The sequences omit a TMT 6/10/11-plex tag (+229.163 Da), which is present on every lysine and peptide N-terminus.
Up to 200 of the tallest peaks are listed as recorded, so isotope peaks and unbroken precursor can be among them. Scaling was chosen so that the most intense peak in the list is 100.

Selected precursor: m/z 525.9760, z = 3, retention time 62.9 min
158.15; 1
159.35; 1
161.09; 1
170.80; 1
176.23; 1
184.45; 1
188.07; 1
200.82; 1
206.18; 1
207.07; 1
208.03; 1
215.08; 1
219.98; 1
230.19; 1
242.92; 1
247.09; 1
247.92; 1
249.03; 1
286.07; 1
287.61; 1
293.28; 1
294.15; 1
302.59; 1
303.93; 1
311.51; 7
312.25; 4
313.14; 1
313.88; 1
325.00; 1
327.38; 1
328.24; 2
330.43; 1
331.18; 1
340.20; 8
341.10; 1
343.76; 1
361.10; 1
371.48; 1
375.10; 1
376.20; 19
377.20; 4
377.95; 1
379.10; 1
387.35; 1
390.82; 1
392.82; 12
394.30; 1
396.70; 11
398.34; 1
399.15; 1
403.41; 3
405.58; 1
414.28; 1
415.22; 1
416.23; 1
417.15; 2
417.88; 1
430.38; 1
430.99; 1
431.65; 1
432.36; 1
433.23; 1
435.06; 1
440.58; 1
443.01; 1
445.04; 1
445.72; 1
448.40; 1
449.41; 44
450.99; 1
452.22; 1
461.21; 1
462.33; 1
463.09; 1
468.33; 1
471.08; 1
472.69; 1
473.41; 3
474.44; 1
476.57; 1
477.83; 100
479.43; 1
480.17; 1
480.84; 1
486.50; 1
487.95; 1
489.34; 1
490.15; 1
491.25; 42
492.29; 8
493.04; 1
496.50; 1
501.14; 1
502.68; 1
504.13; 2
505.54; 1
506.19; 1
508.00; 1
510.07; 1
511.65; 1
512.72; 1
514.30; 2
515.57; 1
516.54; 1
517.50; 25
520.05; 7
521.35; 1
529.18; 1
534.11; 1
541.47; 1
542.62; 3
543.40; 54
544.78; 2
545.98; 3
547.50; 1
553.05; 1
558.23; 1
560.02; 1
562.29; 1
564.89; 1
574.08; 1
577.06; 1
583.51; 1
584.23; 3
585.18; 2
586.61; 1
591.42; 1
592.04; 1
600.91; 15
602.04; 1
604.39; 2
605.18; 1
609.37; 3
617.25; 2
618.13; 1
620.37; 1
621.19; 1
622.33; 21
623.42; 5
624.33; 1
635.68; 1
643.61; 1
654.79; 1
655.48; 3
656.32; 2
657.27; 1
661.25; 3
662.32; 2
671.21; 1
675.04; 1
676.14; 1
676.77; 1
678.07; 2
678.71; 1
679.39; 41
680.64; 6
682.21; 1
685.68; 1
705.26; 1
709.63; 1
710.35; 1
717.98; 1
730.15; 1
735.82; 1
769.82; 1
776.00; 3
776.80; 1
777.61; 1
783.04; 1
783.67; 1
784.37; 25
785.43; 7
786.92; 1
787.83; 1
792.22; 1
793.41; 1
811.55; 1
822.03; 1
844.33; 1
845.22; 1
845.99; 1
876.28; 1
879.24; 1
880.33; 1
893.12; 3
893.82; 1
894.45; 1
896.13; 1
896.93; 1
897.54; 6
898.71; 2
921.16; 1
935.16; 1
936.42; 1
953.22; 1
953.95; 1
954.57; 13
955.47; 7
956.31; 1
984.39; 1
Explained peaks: 477.83 is b7^2 | 543.40 is b8^2 | 449.41 is b6^2 | 491.25 is y2 | 679.39 is y4 | 784.37 is b5 | 622.33 is y3 | 376.20 is y1 | 600.91 is b9^2 or y9-H2O^2 | 954.57 is b7 | 392.82 is b5^2 | 396.70 is y5^2 | 492.29 is y2 iso1 | 340.20 is y4^2 | 955.47 is b7 iso1 | 785.43 is b5 iso1 | 897.54 is b6 | 623.42 is y3 iso1 | 377.20 is y1 iso1 | 661.25 is y4-H2O | 655.48 is b4 | 898.71 is b6 iso1
Candidate: QLIAELGMDK - 99%
Modifications: only the fixed ones
Chemical formula: C64[13C]8H124N14[15N]2O20S
Intensity explained: 72%
Cleavages seen: 6 of 9
Specificity: one end was not made by the enzyme
Order taken from the database: Q1-A4

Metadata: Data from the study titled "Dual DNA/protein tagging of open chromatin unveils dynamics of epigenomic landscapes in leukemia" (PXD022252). Organism: Homo sapiens. Enzymatic digestion was performed using trypsin. Precursors were fragmented using CID; instrument: LTQ Orbitrap. Fragment tolerance: 0.5 m/z.